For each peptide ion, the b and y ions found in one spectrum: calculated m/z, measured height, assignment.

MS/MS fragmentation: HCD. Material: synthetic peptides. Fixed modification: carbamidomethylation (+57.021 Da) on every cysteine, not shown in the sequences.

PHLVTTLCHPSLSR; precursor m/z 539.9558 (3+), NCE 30
175.119 170 y1
235.119 919 b2
262.151 898 y2
280.164 55 y5^2
348.203 121 b3
348.693 50 y6^2
462.267 55 y4
485.250 44 y8^2
530.274 129 b9^2
535.774 160 y9^2
559.320 999 y5
586.298 335 y10^2
635.832 355 y11^2
692.374 578 y12^2
696.379 296 y6
856.409 232 y7
922.482 108 b8
969.493 118 y8
1070.541 47 y9
1171.589 112 y10

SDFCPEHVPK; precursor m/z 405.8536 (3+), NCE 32
147.113 277 y1
203.066 455 b2
240.650 22 y4^2
244.166 999 y2
305.171 9 y5^2
343.234 151 y3
350.135 33 b3
353.698 313 y6^2
433.713 263 y7^2
480.293 127 y4
507.247 21 y8^2
510.165 7 b4
564.761 7 y9^2
609.336 76 y5
706.388 649 y6
866.419 61 y7
873.320 7 b7

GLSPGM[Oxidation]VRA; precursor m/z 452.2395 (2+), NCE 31
171.113 366 b2
246.156 33 y2
258.145 126 b3
323.671 999 y6^2
345.224 69 y3
367.187 166 y7^2
492.260 131 y4
549.281 397 y5
646.334 580 y6
733.366 238 y7

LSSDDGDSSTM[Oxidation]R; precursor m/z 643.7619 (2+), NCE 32
175.119 204 y1
201.123 696 b2
322.154 114 y2
403.182 87 b4
423.202 235 y3
442.674 21 y8^2
500.188 73 y9^2
510.234 401 y4
518.209 35 b5
543.704 124 y10^2
587.220 125 y11^2
597.266 819 y5
690.258 29 b7
712.293 306 y6
769.315 864 y7
884.341 748 y8
999.368 455 y9
1086.400 999 y10
1173.432 641 y11